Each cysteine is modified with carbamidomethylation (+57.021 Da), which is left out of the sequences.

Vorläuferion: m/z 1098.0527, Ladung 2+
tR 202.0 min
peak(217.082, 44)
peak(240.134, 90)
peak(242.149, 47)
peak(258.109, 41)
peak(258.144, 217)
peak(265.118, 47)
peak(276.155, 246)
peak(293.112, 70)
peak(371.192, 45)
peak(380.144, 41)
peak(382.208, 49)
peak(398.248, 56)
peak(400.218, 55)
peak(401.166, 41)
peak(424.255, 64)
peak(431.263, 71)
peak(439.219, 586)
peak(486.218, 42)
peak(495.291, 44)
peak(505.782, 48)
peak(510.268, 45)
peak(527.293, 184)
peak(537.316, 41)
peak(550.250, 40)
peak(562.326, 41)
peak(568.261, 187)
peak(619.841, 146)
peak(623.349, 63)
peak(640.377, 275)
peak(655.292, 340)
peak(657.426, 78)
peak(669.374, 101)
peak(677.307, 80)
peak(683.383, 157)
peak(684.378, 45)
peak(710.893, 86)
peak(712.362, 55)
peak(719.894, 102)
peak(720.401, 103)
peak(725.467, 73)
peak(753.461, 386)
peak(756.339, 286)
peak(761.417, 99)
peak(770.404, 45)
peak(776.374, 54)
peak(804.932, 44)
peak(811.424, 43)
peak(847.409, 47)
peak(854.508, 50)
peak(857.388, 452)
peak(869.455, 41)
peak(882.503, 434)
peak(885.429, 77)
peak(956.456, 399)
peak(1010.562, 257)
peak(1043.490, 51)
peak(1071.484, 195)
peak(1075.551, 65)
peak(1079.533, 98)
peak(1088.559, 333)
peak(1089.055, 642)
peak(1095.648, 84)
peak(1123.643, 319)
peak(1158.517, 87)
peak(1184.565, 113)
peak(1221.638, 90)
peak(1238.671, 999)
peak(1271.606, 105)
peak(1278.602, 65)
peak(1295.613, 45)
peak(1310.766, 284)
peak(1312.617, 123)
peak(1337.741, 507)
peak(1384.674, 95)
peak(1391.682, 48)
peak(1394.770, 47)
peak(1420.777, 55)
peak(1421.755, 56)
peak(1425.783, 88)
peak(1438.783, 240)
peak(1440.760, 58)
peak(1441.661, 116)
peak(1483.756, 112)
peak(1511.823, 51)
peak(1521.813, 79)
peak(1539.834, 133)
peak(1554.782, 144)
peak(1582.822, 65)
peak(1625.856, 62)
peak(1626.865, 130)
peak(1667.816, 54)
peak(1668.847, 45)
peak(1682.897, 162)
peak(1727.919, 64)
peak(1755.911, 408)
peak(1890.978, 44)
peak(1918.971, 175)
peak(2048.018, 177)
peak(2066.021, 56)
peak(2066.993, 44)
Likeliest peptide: RIQEIIEQLDVTTSEYEK at M+1 (confidence 0.90)
Mods: none; Calculated monoisotopic mass: 2193.1165 Da; Explained intensity: 78%; Source protein: 60 kDa heat shock protein, mitochondrial (HSPD1, P10809); Residues: 370-387; Neutral mass: 2194.091 Da (M+1 peak)
Peak labels:
- internal SE, 217.082
- internal IQ, 242.149
- internal QE, 258.109
- y2-H2O+, 258.144
- internal EY-CO, 265.118
- y2+, 276.155
- internal EY, 293.112
- internal IQE, 371.192
- internal SEY, 380.144
- b3+, 398.248
- y3+, 439.219
- internal EQLD, 486.218
- b4-NH3+, 510.268
- b4+, 527.293
- y4-H2O+, 550.250
- b9++, 562.326
- y4+, 568.261
- b10++, 619.841
- b5-NH3+, 623.349
- b5+, 640.377
- y5+, 655.292
- b11++, 669.374
- b12-H2O++, 710.893
- b12++, 719.894
- b12++ isotope, 720.401
- a6+, 725.467
- b6+, 753.461
- y6+, 756.339
- b13-H2O++, 761.417
- b14-H2O++, 804.932
- a7+, 854.508
- y7+, 857.388
- b15-H2O++, 869.455
- b7+, 882.503
- y8+, 956.456
- b8+, 1010.562
- y9+, 1071.484
- precursor-H2O++, 1088.559
- precursor-NH3++, 1089.055
- a9+, 1095.648
- b9+, 1123.643
- y10+, 1184.565
- b10-NH3+, 1221.638
- b10+, 1238.671
- y11+, 1312.617
- b11+, 1337.741
- b12-H2O+, 1420.777
- b12-NH3+, 1421.755
- b12+, 1438.783
- y12+, 1441.661
- b13-H2O+, 1521.813
- b13+, 1539.834
- b14+, 1626.865
- a15+, 1727.919
- b15+, 1755.911
- a16+, 1890.978
- b16+, 1918.971
- b17+, 2048.018

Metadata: The sample was taken from Homo sapiens. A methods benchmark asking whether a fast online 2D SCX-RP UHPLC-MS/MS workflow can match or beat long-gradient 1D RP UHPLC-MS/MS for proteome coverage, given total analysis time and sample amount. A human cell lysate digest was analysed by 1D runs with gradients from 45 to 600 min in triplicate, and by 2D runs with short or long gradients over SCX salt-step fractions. Recorded for this sample: material: cell lysate tryptic digest; method: 1D RP UHPLC-MS/MS, 360 min gradient. The peptides come from proteins digested with trypsin. MS/MS fragmentation: HCD.